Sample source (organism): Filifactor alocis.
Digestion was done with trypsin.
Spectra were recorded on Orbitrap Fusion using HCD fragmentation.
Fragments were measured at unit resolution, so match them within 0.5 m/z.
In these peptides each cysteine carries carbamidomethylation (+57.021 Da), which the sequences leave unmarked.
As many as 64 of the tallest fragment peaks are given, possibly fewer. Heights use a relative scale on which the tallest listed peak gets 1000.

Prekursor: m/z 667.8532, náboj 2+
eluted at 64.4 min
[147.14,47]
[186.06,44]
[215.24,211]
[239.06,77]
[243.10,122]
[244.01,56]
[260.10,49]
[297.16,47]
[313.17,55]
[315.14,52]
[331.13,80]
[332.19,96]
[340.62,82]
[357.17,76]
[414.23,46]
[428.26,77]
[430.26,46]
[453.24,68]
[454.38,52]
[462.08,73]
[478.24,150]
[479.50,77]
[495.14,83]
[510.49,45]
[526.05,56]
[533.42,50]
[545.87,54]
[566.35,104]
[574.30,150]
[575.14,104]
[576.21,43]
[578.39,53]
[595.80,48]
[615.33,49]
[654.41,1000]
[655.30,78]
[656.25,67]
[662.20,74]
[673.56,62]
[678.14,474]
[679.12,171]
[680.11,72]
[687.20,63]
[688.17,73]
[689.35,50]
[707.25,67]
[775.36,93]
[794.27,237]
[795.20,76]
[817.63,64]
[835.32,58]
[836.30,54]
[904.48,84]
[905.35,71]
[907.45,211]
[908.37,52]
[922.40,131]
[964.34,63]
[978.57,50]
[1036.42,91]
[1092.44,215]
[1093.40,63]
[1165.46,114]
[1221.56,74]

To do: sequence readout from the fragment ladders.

The precursor appears at m/z 667.8532 with charge 2+; its neutral mass is 1333.692 Da.

The y ions, taken from the C-terminus, build up from water plus a proton (19.018):
y1 147.14: +128.12 = K/Q
y3 332.19: +185.05 = a gap that may be A + N, or G + K/Q (this step gives no order)
y4 495.14: +162.95 = Y
y5 566.35: +71.21 = A
y7 794.27: +227.92 = a gap that may be D + L/I, or E + V, or M + P, or N + N (this step gives no order)
y8 907.45: +113.18 = L/I
y9 978.57: +71.12 = A
y10 1092.44: +113.87 = N
y11 1221.56: +129.12 = E
Final y -> MH+: 113.14 = L/I

b ions read from the N-terminal end; the starting point is a proton (1.007):
b2 243.10: +242.09 = a gap that may be E + L/I, or K/Q + N (this step gives no order)
b3 357.17: +114.07 = N
b4 428.26: +71.09 = A

That gives LENAL[227.92 Da]AY[185.05 Da](K/Q); these steps do not settle the rest. L is written for L/I.

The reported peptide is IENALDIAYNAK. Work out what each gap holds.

227.92 = DI (calculated 228.111)
185.05 = NA (calculated 185.080)
The whole peptide comes to 1333.688 Da, against 1333.692 measured.

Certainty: 0.99
Matched peaks: 794.27 y7; 1092.44 y10; 907.45 y8; 215.24 a2; 478.24 y4-NH3; 243.10 b2; 566.35 y5; 332.19 y3; 495.14 y4; 340.62 y6²⁺; 428.26 b4; 795.20 y7 iso1; 357.17 b3; 1221.56 y11; 1093.40 y10 iso1; 908.37 y8 iso1; 315.14 y3-NH3; 978.57 y9; 147.14 y1